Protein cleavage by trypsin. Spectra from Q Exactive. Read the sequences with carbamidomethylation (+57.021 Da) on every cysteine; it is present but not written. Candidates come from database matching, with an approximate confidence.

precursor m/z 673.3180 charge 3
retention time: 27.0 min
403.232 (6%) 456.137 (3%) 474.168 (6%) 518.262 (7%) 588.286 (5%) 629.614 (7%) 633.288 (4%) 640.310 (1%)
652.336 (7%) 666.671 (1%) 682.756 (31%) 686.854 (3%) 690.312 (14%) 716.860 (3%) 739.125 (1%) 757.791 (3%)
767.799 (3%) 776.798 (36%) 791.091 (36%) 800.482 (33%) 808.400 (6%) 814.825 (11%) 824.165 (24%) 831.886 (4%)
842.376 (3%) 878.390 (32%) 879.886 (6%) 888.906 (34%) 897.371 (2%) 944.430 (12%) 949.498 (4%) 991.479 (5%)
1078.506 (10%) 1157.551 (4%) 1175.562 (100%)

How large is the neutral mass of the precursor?
2016.932 Da, found by subtracting 1.00728 from the m/z and multiplying the difference by 3.

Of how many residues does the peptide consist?
The peptide has 18 residues.

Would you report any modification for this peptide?
The answer is no.

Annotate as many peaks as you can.
403.232 = y3 | 518.262 = y4 | 588.286 = y11^2+ | 633.288 = y5 | 652.336 = y12^2+ | 690.312 = y6 | 716.860 = y13^2+ | 831.886 = y15^2+ | 878.390 = y8 | 879.886 = y16-H2O^2+ | 888.906 = y16^2+ | 944.430 = y17-NH3^2+ | 991.479 = y9 | 1078.506 = y10 | 1157.551 = y11-H2O | 1175.562 = y11

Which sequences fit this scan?
LQNDDEKPSISTGDDIDR [near certain, 99%]

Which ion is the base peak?
The peak at m/z 1175.562 is y11: the last 11 residues (PSISTGDDIDR), charge 1+.

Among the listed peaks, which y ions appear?
y3, y4, y5, y6, y8, y9, y10, y11, y12, y13, y15 and y16.